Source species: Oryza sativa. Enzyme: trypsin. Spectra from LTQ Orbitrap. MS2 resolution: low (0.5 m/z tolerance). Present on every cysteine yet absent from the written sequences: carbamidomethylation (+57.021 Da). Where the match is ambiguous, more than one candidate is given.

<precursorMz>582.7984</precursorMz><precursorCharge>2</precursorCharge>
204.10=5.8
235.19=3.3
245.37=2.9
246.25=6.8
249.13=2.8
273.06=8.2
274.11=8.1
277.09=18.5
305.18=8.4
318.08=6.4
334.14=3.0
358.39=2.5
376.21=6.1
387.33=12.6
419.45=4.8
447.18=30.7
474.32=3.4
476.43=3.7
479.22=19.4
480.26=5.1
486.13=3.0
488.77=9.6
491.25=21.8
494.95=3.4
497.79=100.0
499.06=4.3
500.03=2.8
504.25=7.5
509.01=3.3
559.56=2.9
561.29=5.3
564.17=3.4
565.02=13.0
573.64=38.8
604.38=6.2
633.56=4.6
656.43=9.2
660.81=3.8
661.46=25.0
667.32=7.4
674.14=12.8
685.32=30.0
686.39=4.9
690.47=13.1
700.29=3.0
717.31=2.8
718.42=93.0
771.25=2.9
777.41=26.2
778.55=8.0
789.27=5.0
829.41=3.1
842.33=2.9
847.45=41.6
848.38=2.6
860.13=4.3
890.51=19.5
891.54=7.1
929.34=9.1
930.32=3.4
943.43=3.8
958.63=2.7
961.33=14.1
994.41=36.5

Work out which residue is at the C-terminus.
K, that is, lysine.

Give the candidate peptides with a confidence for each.
GIFEGGLDATGK
Match confidence: almost certain, 99%

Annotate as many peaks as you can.
204.10: y2 | 305.18: y3 | 376.21: y4 | 491.25: y5 | 604.38: y6 | 661.46: y7 | 718.42: y8 | 847.45: y9 | 994.41: y10 | 497.79: y10 2+ | 447.18: b4 | 504.25: b5 | 561.29: b6 | 961.33: b10 | 700.29: y8-H2O | 829.41: y9-H2O | 488.77: y10-H2O 2+ | 656.43: b7-H2O | 842.33: b9-H2O | 943.43: b10-H2O | 573.64: precursor-H2O 2+ | 848.38: y9 isotope

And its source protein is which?
Coatomer subunit alpha-1 (Os03g0711400, Q9AUR8), residues 816 to 827 (shared; other genes: 3).

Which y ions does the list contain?
y2, y3, y4, y5, y6, y7, y8, y9 and y10.

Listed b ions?
b4, b5, b6 and b10.